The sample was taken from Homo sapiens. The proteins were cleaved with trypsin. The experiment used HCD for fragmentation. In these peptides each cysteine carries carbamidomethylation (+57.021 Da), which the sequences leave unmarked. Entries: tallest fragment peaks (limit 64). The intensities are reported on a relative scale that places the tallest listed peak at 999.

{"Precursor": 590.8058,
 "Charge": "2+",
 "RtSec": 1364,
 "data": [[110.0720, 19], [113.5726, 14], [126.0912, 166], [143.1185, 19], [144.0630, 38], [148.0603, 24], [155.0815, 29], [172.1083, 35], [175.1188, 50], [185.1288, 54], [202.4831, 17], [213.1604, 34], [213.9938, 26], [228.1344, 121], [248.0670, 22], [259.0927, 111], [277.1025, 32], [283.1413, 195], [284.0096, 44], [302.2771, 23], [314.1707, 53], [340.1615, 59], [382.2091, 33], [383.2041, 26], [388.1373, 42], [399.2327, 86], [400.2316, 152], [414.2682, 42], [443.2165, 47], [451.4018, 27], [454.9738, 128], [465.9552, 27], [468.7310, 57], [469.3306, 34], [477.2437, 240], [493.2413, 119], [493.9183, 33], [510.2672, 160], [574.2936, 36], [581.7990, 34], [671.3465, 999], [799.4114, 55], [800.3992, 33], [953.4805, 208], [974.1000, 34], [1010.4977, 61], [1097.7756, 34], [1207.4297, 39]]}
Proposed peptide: (+42.01)-KGPGQPSSPQR, 99%
Molecular formula: C49H81N17O17; Calculated mass: 1179.5996 Da; Mass error: -2.2 ppm; Matched intensity: 67%; Bond coverage: 7 of 10; Species: Homo sapiens; Order not shown by the fragments: P3-G4, P9-Q10
Explained peaks: y6 = 671.3465, y9++ = 477.2437, y9 = 953.4805, PGQ internal = 283.1413, b5 = 510.2672, y3 = 400.2316, b2 = 228.1344, b5-NH3 = 493.2413, y10 = 1010.4977, GPGQ internal = 340.1615, y9-NH3++ = 468.7310, y7 = 799.4114, y1 = 175.1188, y5 = 574.2936, p-H2O++ = 581.7990, b4 = 382.2091, GP internal = 155.0815, y3-NH3 = 383.2041, a1 = 143.1185